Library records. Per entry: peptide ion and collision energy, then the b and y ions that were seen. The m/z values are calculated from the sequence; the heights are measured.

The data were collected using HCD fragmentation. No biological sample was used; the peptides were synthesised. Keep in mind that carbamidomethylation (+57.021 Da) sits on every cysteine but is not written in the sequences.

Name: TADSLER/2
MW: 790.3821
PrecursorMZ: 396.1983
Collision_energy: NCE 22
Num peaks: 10
173.092 35 b2+
175.119 4 y1+
288.119 6 b3+
304.162 3 y2+
345.674 1 y6++
375.151 1 b4+
417.246 5 y3+
504.278 19 y4+
619.305 100 y5+
690.342 16 y6+

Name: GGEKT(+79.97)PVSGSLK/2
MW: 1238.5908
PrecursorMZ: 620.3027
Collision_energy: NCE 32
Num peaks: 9
147.113 46 y1+
260.197 13 y2+
372.188 22 b4+
404.250 8 y4+
491.282 34 y5+
498.760 11 y9++
553.202 11 b5+
687.404 100 y7+
996.513 11 y9+

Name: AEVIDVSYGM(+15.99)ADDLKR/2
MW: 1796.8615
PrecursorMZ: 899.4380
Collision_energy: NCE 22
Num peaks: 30
175.119 19 y1+
201.087 13 b2+
300.155 52 b3+
303.214 7 y2+
413.239 20 b4+
416.298 23 y3+
528.266 45 b5+
531.325 26 y4+
627.335 40 b6+
635.808 31 y11++
646.352 6 y5+
693.322 30 y12++
714.367 16 b7+
717.389 11 y6+
749.864 48 y13++
799.398 54 y14++
863.919 6 y15++
864.424 15 y7+
877.430 16 b8+
921.446 61 y8+
934.452 7 b9+
1081.487 7 b10+
1084.509 42 y9+
1171.541 100 y10+
1267.551 13 b12+
1270.610 33 y11+
1382.578 9 b13+
1385.637 48 y12+
1498.721 9 y13+
1623.757 10 b15+

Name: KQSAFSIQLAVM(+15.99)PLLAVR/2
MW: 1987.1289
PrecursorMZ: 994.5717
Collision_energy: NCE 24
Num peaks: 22
175.119 56 y1+
345.224 44 y3+
415.230 34 b4+
562.298 25 b5+
649.330 34 b6+
668.445 75 y6+
762.414 100 b7+
815.481 56 y7+
890.473 31 b8+
914.549 53 y8+
930.524 53 y17++
1003.557 84 b9+
1074.594 69 b10+
1098.670 50 y10+
1173.663 47 b11+
1226.729 100 y11+
1320.698 66 b12+
1339.813 44 y12+
1426.845 66 y13+
1643.919 47 b15+
1644.951 28 y15+
1731.983 41 y16+

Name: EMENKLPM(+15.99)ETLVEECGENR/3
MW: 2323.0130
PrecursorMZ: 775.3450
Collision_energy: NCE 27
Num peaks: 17
175.119 10 y1+
261.090 6 b2+
289.162 10 y2+
475.226 13 y4+
610.270 8 b10++
635.257 32 y5+
666.812 6 b11++
745.355 23 b6+
764.299 49 y6+
790.340 19 y13++
842.408 6 b7+
893.342 98 y7+
925.404 8 b15++
992.410 100 y8+
1032.472 17 y17++
1105.494 33 y9+
1206.542 12 y10+

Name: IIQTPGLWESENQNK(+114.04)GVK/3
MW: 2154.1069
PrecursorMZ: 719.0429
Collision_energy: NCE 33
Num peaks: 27
147.113 20 y1+
227.175 45 b2+
246.181 7 y2+
303.203 34 y3+
355.234 29 b3+
394.225 1 y6++
451.246 4 y7++
456.282 8 b4+
545.341 26 y4+
559.283 6 y9++
610.356 3 b6+
659.383 34 y5+
716.844 13 y11++
723.440 3 b7+
773.386 4 y12++
787.442 16 y6+
801.897 6 y13++
850.424 100 y14++
900.947 21 y15++
901.485 59 y7+
1030.528 21 y8+
1117.560 78 y9+
1246.602 57 y10+
1432.682 36 y11+
1545.766 3 y12+
1602.787 6 y13+
1699.840 8 y14+

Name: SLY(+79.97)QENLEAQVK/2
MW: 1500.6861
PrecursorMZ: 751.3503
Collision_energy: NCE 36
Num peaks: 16
147.113 38 y1+
201.123 84 b2+
246.181 39 y2+
374.240 29 y3+
444.153 64 b3+
445.277 100 y4+
572.212 11 b4+
574.320 62 y5+
687.404 34 y6+
701.254 9 b5+
801.446 49 y7+
815.297 4 b6+
928.381 8 b7+
930.489 49 y8+
1058.548 25 y9+
1301.577 30 y10+

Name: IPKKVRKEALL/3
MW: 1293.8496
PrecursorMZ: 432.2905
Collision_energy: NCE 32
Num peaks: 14
132.102 17 y1+
211.144 2 b2+
245.186 4 y2+
478.816 7 y8++
525.843 59 b9++
542.864 24 y9++
573.361 2 y5+
582.385 13 b10++
591.390 100 y10++
729.462 2 y6+
828.530 7 y7+
956.625 17 y8+
1050.678 2 b9+
1084.720 3 y9+

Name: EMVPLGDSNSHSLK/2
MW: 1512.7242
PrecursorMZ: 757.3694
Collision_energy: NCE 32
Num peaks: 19
147.113 4 y1+
260.197 3 y2+
261.090 63 b2+
347.229 5 y3+
360.159 5 b3+
472.725 5 y9++
484.288 6 y4+
529.267 8 y10++
571.320 4 y5+
577.794 83 y11++
584.259 1 b11++
627.317 8 b6+
685.363 2 y6+
772.395 16 y7+
887.422 8 y8+
944.443 55 y9+
1057.527 24 y10+
1154.580 100 y11+
1253.648 3 y12+

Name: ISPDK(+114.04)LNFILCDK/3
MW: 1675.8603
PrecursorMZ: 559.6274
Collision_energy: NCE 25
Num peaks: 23
147.113 2 y1+
201.123 32 b2+
262.140 2 y2+
324.673 5 y5++
398.207 3 y6++
422.170 10 y3+
441.738 2 b7++
455.229 6 y7++
515.272 2 b8++
535.254 45 y4+
632.840 2 y9++
648.339 28 y5+
655.341 5 b5+
690.353 5 y10++
708.371 2 b11++
738.879 100 y11++
768.425 4 b6+
782.395 23 y12++
795.407 17 y6+
882.468 6 b7+
909.450 8 y7+
1022.534 3 y8+
1029.536 4 b8+